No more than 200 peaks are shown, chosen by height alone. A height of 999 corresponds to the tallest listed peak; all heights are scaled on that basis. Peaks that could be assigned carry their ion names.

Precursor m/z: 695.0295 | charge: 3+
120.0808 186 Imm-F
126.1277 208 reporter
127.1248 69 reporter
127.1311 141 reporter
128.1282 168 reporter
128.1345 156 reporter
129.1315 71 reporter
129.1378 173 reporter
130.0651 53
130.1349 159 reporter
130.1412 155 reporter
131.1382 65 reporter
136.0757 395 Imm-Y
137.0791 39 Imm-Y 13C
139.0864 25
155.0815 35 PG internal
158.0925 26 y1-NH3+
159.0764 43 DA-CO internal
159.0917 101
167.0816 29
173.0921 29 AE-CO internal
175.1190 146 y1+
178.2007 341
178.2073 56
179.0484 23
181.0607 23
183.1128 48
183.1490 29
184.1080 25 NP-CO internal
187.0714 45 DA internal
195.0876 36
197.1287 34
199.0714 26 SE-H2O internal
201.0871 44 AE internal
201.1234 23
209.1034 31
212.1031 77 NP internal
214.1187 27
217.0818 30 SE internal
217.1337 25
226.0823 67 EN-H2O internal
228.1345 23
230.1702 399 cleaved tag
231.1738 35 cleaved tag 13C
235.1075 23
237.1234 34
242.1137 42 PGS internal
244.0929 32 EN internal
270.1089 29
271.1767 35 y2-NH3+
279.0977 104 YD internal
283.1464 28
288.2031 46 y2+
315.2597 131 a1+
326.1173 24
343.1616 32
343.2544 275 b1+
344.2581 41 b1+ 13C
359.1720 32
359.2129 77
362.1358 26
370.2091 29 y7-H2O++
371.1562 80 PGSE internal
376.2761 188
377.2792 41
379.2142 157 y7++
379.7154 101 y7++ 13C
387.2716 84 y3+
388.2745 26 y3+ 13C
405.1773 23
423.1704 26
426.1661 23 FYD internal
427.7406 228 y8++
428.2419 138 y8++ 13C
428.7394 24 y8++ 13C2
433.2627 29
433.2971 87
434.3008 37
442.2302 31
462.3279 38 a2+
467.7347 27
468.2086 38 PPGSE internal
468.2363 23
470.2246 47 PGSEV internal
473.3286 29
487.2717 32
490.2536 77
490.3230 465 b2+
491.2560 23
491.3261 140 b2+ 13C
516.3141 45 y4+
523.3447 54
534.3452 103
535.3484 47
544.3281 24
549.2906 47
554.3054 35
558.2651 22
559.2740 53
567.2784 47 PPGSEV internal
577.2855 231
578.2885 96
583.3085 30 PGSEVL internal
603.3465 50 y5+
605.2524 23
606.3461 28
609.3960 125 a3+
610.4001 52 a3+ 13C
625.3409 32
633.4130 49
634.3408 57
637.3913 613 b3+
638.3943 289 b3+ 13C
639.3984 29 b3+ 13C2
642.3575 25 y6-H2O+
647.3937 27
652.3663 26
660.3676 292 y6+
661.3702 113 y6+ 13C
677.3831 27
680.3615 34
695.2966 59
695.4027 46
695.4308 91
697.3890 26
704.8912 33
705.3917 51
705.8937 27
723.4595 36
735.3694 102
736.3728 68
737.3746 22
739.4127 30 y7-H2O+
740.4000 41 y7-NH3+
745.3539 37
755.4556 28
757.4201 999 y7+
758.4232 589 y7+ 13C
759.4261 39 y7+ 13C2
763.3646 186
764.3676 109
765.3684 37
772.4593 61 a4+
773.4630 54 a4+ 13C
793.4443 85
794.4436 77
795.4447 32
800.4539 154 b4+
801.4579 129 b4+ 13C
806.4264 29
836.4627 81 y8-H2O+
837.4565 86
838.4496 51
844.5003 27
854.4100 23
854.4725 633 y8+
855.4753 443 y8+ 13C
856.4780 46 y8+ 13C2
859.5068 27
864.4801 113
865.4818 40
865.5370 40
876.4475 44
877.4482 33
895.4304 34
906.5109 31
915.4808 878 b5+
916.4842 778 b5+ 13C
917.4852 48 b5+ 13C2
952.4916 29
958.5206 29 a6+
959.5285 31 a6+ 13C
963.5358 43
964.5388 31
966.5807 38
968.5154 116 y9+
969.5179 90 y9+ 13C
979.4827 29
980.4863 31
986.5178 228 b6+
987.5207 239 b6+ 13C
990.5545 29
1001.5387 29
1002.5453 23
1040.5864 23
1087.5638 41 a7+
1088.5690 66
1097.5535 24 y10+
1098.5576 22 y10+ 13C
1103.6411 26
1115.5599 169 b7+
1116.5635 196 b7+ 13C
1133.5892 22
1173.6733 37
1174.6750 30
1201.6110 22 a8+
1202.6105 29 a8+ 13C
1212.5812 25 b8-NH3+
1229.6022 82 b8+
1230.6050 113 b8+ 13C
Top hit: (tmt)-IFFYDAENPPGSEVLR [very high]
Elemental formula: C94[13C]4H144N21[15N]O28; Precursor error: +2.0 ppm; Share of listed intensity explained: 72%; Bonds covered: 15 of 15; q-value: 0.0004; Source protein: Serum paraoxonase/arylesterase 1 (Pon1, P52430); Protein positions: 291-306; Organism: Mus musculus; Measured neutral mass: 2082.067 Da

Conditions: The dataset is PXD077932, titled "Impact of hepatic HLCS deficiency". The sample derives from Mus musculus. The sample: run type: fraction series; material: liver; genotype: Hlcs floxed; time: 24 h fasted; tmt mix: eGFP-injected control and iCre-injected Hlcs liver knockout; fraction: 9. Proteolytic enzyme: trypsin. The instrument was Orbitrap Fusion Lumos, and the fragmentation method was HCD.